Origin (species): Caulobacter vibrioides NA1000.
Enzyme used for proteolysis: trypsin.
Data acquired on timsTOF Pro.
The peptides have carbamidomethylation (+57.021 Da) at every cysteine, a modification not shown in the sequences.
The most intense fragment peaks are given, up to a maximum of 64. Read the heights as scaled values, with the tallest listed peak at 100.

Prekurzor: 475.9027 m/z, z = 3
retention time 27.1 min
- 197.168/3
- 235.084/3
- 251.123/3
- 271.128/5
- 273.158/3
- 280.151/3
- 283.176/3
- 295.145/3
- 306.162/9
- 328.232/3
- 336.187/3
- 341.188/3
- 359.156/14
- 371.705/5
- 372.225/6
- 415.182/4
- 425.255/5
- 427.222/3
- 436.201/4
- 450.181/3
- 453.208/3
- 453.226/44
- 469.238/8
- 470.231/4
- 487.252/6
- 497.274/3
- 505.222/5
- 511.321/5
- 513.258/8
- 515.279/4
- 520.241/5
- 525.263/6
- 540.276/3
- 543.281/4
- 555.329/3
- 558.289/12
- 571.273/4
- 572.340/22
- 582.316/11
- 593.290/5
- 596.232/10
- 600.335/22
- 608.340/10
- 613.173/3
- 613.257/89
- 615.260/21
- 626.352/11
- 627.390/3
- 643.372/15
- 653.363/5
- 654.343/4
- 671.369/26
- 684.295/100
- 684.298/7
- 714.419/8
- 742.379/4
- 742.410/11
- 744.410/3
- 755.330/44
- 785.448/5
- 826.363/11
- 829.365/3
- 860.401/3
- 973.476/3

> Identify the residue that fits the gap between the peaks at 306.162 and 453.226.
With a residue mass of 147.068, phenylalanine (F) matches the gap of 147.064.

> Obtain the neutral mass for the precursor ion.
1424.686 Da, where the mass equals 3 times (m/z − 1.00728).

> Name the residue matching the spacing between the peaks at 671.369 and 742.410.
Spacing 71.041 -> alanine (A), residue mass 71.037.

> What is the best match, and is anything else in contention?
KKDDLAAACFMR
Match confidence: confident
Other contenders: none found

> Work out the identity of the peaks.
[(306.162, "y2"), (453.226, "y3"), (613.257, "y4"), (684.295, "y5"), (755.330, "y6"), (826.363, "y7"), (470.231, "y8^2"), (372.225, "b3"), (487.252, "b4"), (600.335, "b5"), (671.369, "b6"), (336.187, "b6^2"), (742.410, "b7"), (371.705, "b7^2"), (973.476, "b9"), (436.201, "y3-17"), (596.232, "y4-17"), (469.238, "b4-18"), (582.316, "b5-18"), (653.363, "b6-18"), (654.343, "b6-17"), (572.340, "a5"), (359.156, "internal KDD"), (415.182, "internal DDLA"), (450.181, "internal AACF")]

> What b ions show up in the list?
b3, b4, b5, b6, b7 and b9.

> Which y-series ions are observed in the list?
y2, y3, y4, y5, y6, y7 and y8.